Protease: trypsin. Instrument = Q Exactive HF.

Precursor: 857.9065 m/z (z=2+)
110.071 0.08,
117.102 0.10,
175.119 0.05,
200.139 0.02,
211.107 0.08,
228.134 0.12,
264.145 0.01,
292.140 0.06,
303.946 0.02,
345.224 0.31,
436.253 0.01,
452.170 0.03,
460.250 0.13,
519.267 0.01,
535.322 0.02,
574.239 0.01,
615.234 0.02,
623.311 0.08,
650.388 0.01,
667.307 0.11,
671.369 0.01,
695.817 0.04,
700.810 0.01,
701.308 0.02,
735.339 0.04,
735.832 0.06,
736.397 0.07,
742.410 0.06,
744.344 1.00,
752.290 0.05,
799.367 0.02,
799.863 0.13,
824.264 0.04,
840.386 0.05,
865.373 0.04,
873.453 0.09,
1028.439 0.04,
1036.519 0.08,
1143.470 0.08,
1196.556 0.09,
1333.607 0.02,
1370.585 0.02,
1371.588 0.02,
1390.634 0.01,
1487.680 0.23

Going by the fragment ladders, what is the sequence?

In neutral form, the 2+ precursor at m/z 857.9065 has a mass of 1713.798 Da.

y ladder as read from the C-terminus, with water plus a proton (19.018) as the base:
y1 175.119: +156.101 = R
y3 345.224: +170.105 = possibly A + V, or G + L/I (order not shown)
y4 460.250: +115.026 = a mass that would fit D
y5 623.311: +163.061 = Y
y6 736.397: +113.086 = L/I
y7 873.453: +137.056 = H
y8 1036.519: +163.066 = Y
y9 1196.556: +160.037 = C(+57.02)
y10 1333.607: +137.051 = H
y11 1390.634: +57.027 = G
y12 1487.680: +97.046 = P
Difference between MH+ and the last y ion: 227.13 = possibly A + R, or L/I + N, or Q + V (order not shown)

Series: b; read from: N-terminus; start: a proton (1.007):
b2 228.134: +227.127 = possibly A + R, or L/I + N, or Q + V (order not shown)
b ion 519.267: +291.133 = possibly Q + Y (order not shown)
b ion 1370.585: +851.318 = an open gap
Mass difference, last b ion to MH+ minus H2O: 326.21 = an open gap

Combined: [227.127 Da]PGHC[+57.0215]YHLY[115.026 Da][170.105 Da]R. These steps give only the mass of each gap. Any L could be I.

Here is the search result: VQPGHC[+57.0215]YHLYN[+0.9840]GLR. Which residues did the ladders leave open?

227.127 = VQ (calculated 227.127)
115.026 = N[+0.9840] (calculated 115.027)
170.105 = GL (calculated 170.106)
Calculated mass 1713.805 Da; observed 1713.798 Da.

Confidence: 99%
Fragment assignments: 744.34 -> y12++, 345.22 -> y3, 1487.68 -> y12, 460.25 -> y4, 799.86 -> y13-NH3++, 228.13 -> b2, 667.31 -> y10++, 1196.56 -> y9, 873.45 -> y7, 1036.52 -> y8, 211.11 -> b2-NH3, 110.07 -> immonium H, 623.31 -> y5, 736.40 -> y6, 735.83 -> y12-NH3++, 292.14 -> int PGH, 175.12 -> y1, 752.29 -> int PGHC[+57.0215]YH, 695.82 -> y11++, 452.17 -> int PGHC[+57.0215], 1371.59 -> b11 M+1, 1333.61 -> y10, 1370.59 -> b11, 615.23 -> int PGHC[+57.0215]Y, 200.14 -> a2, 1390.63 -> y11, 519.27 -> b5, 574.24 -> int C[+57.0215]YHL